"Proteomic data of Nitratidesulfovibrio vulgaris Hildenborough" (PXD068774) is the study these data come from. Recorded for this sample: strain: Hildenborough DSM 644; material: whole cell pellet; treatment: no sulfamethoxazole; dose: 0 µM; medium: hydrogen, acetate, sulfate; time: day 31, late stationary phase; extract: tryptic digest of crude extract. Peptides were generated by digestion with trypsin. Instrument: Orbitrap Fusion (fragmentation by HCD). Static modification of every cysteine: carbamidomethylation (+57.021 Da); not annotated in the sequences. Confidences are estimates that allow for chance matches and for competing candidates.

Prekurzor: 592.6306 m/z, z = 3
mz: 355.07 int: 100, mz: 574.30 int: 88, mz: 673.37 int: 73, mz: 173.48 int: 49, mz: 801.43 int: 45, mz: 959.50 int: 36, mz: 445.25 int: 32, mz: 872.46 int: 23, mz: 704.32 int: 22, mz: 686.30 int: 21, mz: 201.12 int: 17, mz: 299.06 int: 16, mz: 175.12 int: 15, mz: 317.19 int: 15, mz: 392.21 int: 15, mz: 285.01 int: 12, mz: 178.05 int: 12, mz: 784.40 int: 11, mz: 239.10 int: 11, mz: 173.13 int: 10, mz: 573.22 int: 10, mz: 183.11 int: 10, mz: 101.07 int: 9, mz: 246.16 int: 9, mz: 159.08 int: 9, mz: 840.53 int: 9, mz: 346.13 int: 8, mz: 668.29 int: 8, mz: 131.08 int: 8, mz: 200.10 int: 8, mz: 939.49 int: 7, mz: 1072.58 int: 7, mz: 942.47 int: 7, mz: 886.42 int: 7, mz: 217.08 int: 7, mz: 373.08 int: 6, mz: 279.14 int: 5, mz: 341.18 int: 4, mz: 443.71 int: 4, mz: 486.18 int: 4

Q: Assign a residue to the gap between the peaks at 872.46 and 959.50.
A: Peak-to-peak difference 87.04; matches serine (S), residue mass 87.03.

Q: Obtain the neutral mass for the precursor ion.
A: It is 1774.870 Da, since (m/z − 1.00728) × 3 gives that value.

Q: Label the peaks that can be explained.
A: 101.07 Imm-Q; 131.08 int(SA-CO); 159.08 int(SA); 173.13 a2; 175.12 y1; 183.11 b2-H2O; 200.10 int(AQ); 201.12 b2; 217.08 int(SE); 246.16 y2; 279.14 y5-NH3^2; 317.19 y3; 341.18 b4-H2O; 346.13 int(SEE); 392.21 y7-H2O^2; 445.25 y4; 574.30 y5; 673.37 y6; 686.30 b7-H2O; 704.32 b7; 784.40 y7-NH3; 801.43 y7; 872.46 y8; 886.42 b9-H2O; 942.47 y9-NH3; 959.50 y9; 1072.58 y10

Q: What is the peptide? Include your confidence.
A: ISSASEELSAQVEQAAR, probability 99%